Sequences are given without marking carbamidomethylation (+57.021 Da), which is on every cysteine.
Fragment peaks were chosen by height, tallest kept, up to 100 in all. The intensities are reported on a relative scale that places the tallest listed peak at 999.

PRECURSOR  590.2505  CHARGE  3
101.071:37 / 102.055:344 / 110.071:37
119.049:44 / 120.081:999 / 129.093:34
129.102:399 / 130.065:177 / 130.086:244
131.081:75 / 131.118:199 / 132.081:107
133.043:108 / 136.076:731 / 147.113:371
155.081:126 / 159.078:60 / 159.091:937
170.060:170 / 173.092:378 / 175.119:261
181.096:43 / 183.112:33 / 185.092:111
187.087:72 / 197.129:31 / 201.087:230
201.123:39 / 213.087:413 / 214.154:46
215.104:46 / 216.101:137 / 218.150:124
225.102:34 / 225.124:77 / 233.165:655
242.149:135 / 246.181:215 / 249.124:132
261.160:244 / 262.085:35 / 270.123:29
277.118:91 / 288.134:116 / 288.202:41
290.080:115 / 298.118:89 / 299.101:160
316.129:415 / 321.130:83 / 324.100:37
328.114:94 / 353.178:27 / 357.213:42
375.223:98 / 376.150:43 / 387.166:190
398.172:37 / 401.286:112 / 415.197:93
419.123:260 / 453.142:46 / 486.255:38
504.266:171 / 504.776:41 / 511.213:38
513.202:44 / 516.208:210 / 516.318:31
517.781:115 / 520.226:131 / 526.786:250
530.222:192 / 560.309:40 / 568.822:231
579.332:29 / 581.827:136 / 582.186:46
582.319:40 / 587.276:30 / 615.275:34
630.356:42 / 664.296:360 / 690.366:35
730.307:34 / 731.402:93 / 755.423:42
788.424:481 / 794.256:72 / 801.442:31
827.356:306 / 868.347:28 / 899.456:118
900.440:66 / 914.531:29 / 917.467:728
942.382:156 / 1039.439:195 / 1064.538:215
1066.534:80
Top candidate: AEWEVDPDYCEEVK - 99%
Modifications: only the fixed ones | Elemental formula: C77H109N17O29S | Monoisotopic mass: 1767.7298 Da | Precursor error: -0.1 ppm | Bonds covered: 12 of 13 | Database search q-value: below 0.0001 | From protein: Extracellular serine/threonine protein kinase FAM20C (FAM20C, Q8IXL6) | Protein's organism: Homo sapiens | Precursor neutral mass: 1767.730 Da | Order not shown by the fragments: A1-E2
Peak assignments:
- immonium E, 102.055
- y1-H2O, 129.102
- y1-NH3, 130.086
- immonium C(cam), 133.043
- immonium Y, 136.076
- y1, 147.113
- immonium W, 159.091
- a2, 173.092
- b2, 201.087
- y2, 246.181
- int. DPD, 328.114
- y3-H2O, 357.213
- y3, 375.223
- int. PDY, 376.150
- b3, 387.166
- int. WEV, 415.197
- int. CEE, 419.123
- int. YCE, 453.142
- y4-H2O, 486.255
- y4, 504.266
- y8-H2O++, 511.213
- b4, 516.208
- y8++, 520.226
- int. WEVD, 530.222
- int. YCEE, 582.186
- b5, 615.275
- y5, 664.296
- b6, 730.307
- b7, 827.356
- b8, 942.382
- y8, 1039.439

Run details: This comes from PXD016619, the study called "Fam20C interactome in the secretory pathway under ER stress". Species of origin: Homo sapiens. The sample: strain: HepG2; material: cells; genotype: FLAG-tagged Fam20C overexpression; extract: anti-FLAG immunoprecipitation, in-gel digest. Proteins were proteolysed with trypsin. Run on Q Exactive, fragmented with HCD.